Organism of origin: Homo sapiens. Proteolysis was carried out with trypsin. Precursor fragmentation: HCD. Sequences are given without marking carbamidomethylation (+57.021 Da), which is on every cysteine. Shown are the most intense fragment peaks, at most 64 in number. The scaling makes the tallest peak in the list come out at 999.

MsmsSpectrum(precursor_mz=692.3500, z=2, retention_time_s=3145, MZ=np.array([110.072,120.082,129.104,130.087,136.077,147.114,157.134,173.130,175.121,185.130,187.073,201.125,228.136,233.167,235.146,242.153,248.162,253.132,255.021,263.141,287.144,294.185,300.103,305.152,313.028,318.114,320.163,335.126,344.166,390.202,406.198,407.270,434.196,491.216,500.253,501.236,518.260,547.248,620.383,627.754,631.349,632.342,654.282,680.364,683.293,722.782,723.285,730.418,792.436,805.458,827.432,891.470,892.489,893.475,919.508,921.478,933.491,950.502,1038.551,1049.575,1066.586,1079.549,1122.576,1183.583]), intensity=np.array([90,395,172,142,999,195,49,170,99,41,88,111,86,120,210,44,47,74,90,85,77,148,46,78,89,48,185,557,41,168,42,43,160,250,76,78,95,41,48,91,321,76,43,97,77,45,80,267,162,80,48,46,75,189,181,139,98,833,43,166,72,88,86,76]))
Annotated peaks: 129.104 [y1-18], 130.087 [y1-17], 136.077 [Imm-Y], 147.114 [y1], 235.146 [int(YV-28)], 242.153 [int(LQ)], 263.141 [int(YV)], 320.163 [int(YVG)], 335.126 [b2], 390.202 [y3], 406.198 [a3], 434.196 [b3], 491.216 [b4], 500.253 [y4-18], 501.236 [y4-17], 518.260 [y4], 631.349 [y5], 654.282 [b5], 730.418 [y6], 893.475 [y7], 950.502 [y8], 1049.575 [y9]
ID: (+42.01)-EYVGYVLQNEK
Probability correct: 99%
PTMs: acetylation on the N-terminus
Elemental formula: C63H94N14O21
Calculated mass: 1382.6718 Da
Mass error: +9.9 ppm
Share of listed intensity explained: 58%
Bonds covered: 8 of 10
Observed mass: 1382.685 Da
Order not shown by the fragments: E1-Y2, N9-E10